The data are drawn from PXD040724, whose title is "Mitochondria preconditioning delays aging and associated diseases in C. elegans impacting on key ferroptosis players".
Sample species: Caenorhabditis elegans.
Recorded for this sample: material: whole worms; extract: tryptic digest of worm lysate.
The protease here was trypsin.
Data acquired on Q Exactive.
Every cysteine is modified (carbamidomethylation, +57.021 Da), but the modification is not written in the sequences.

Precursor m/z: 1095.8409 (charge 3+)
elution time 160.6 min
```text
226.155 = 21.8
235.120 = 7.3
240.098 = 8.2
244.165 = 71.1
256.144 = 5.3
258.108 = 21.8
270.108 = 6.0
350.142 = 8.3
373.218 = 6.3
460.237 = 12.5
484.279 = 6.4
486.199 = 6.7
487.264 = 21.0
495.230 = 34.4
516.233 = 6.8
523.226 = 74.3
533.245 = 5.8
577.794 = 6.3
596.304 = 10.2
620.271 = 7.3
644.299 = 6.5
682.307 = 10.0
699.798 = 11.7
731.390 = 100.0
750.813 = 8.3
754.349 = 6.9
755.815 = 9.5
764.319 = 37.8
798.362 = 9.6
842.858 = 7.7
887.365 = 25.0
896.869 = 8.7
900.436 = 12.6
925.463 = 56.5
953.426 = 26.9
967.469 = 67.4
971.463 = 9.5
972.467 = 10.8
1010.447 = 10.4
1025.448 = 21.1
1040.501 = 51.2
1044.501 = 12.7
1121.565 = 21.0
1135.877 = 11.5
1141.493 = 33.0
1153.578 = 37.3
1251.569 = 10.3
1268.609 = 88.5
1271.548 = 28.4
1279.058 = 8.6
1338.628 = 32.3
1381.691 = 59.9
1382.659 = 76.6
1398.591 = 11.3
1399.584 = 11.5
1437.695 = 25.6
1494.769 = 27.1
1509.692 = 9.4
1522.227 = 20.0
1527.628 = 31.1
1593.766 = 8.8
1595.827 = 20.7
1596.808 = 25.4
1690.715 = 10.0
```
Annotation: y2-H2O (226.155) | int. HP (235.120) | b3-H2O (240.098) | y2 (244.165) | b3 (258.108) | y4 (487.264) | a5 (495.230) | b5 (523.226) | b6 (620.271) | b12 2+ (699.798) | y6 (731.390) | b13-NH3 2+ (755.815) | b13 2+ (764.319) | b15-H2O 2+ (887.365) | y8 (925.463) | b8 (953.426) | b9 (1010.447) | y9 (1040.501) | b10 (1141.493) | y10 (1153.578) | y11-NH3 (1251.569) | y11 (1268.609) | y12 (1381.691) | b12 (1398.591) | b12 isotope (1399.584) | y13 (1494.769) | b13 (1527.628) | y14 (1595.827) | b14 (1690.715)
Candidates, best first:
1. AADQHPWFGMEQEYTLLDIDGHPFGWPK: almost certain, 99%
PTMs: none
Calculated mass: 3284.5026 Da
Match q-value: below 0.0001
Protein match: Glutamine synthetase (gln-3, Q9U307)
Species: Caenorhabditis elegans
Residues the ladder does not order: A1-D3, Q4-H5, W7-F8, E11-Q12, G21-H22, P23-F24, G25-W26, P27-K28